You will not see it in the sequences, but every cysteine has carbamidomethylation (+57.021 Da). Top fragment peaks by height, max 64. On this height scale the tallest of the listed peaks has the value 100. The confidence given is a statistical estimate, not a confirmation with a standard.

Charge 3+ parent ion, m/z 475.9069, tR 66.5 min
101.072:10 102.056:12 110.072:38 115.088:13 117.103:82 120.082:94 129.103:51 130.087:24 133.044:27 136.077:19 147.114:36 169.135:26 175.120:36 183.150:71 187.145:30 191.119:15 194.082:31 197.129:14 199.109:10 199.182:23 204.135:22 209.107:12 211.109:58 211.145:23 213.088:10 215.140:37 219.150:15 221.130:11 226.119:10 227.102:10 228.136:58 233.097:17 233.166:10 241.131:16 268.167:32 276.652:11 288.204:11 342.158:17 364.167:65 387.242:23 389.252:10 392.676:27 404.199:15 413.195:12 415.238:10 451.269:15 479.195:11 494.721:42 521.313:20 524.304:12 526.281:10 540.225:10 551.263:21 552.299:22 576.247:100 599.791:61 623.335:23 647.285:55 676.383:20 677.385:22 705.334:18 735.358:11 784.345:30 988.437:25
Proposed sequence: VQPLGFHAPDCGK (99%)
Precursor error: +8.3 ppm
Share of listed intensity explained: 63%
Cleavages seen: 10 of 12
Protein match: S-methylmethionine--homocysteine S-methyltransferase BHMT2 (BHMT2, Q9H2M3)
Ion assignments:
147.114 → y1
204.135 → y2
364.167 → y3
479.195 → y4
576.247 → y5
647.285 → y6
784.345 → y7
392.676 → y7++
988.437 → y9
494.721 → y9++
551.263 → y10++
599.791 → y11++
228.136 → b2
129.103 → y1-H2O
130.087 → y1-NH3
211.109 → b2-NH3
183.150 → PL-CO internal
211.145 → PL internal
213.088 → PD internal
226.119 → QP internal
268.167 → PLG internal
342.158 → GFH internal
413.195 → GFHA internal
415.238 → PLGF internal
552.299 → PLGFH internal
623.335 → PLGFHA internal
101.072 → immonium Q
110.072 → immonium H
120.082 → immonium F
133.044 → immonium C(cam)

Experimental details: Sample origin: Homo sapiens. Sample conditions: method: Q Exactive, LC-MS/MS. For these spectra the fragmentation method was HCD.